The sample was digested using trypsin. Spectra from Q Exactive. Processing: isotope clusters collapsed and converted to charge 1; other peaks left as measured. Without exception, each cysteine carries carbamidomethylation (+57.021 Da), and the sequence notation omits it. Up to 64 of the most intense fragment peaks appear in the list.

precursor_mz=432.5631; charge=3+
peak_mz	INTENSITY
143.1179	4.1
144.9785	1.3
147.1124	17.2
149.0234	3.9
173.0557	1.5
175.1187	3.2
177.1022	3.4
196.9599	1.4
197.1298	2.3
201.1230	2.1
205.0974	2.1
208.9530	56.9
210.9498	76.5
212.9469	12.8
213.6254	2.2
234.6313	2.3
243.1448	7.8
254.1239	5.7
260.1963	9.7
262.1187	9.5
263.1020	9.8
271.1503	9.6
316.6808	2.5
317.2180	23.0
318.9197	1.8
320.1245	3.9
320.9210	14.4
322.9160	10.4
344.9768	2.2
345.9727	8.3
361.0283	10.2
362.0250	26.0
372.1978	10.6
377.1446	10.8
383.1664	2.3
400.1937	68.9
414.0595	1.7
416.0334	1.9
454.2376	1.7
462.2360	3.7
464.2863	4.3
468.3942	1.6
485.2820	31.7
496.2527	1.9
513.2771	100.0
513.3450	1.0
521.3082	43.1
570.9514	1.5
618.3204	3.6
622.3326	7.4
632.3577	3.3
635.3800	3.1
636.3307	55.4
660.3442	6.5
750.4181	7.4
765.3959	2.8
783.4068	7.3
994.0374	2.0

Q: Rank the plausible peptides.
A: NREIFDGFGLK (0.99)

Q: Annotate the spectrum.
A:
mz,ion
147.1124,y1
173.0557,DG internal
177.1022,GF-CO internal
205.0974,GF internal
254.1239,b2-NH3
260.1963,y2
262.1187,GFG internal
263.1020,FD internal
271.1503,b2
317.2180,y3
320.1245,FDG internal
372.1978,a3
377.1446,DGFG internal
383.1664,b3-NH3
400.1937,b3
464.2863,y4
485.2820,a4
496.2527,b4-NH3
513.2771,b4
521.3082,y5
618.3204,y6-H2O
636.3307,y6
660.3442,b5
765.3959,y7-H2O
783.4068,y7

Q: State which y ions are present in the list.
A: y1, y2, y3, y4, y5, y6 and y7.